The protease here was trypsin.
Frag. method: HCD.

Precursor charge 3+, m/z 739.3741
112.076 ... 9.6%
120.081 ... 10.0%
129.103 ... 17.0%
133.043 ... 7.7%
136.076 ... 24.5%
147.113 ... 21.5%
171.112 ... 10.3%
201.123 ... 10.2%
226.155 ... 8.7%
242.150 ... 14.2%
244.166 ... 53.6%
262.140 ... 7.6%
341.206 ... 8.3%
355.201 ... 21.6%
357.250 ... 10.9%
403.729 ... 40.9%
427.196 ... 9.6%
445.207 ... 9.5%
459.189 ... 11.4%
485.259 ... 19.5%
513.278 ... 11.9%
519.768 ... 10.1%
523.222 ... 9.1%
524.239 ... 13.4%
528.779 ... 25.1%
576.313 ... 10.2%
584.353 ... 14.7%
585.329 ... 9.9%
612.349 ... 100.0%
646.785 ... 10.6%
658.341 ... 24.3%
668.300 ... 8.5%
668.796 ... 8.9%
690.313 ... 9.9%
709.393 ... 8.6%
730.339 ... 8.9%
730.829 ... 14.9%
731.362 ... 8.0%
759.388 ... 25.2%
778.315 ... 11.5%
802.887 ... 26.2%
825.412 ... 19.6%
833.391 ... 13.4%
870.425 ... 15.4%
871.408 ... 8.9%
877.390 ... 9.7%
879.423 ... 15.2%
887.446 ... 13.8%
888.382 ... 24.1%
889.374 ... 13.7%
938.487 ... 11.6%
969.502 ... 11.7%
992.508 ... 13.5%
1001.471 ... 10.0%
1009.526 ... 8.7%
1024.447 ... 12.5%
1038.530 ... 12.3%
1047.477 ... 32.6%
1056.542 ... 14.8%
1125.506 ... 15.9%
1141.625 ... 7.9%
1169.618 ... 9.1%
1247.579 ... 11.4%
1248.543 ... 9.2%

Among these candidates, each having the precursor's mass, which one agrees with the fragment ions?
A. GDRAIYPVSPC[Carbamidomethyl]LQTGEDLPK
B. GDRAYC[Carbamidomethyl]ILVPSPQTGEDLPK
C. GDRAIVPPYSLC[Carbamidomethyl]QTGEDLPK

GDRAIVPPYSLC[Carbamidomethyl]QTGEDLPK, option C. How many b and y ions match? 9 for A, 6 for B and 21 for C.

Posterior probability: 99%
Annotation: y1-H2O 129.103, imm(C(cam)) 133.043, imm(Y) 136.076, y1 147.113, internal SL 201.123, y2-H2O 226.155, y2 244.166, b7(2+) 355.201, y3 357.250, b8(2+) 403.729, internal PPYS 445.207, b9(2+) 485.259, b5 513.278, b10-H2O(2+) 519.768, y9(2+) 524.239, b10(2+) 528.779, b11-H2O(2+) 576.313, a6 584.353, b11(2+) 585.329, b6 612.349, y6 658.341, b7 709.393, y7 759.388, y14(2+) 802.887, y8-NH3 870.425, y8 887.446, b9 969.502, b10-H2O 1038.530, y9 1047.477, b10 1056.542, b11 1169.618, y11 1247.579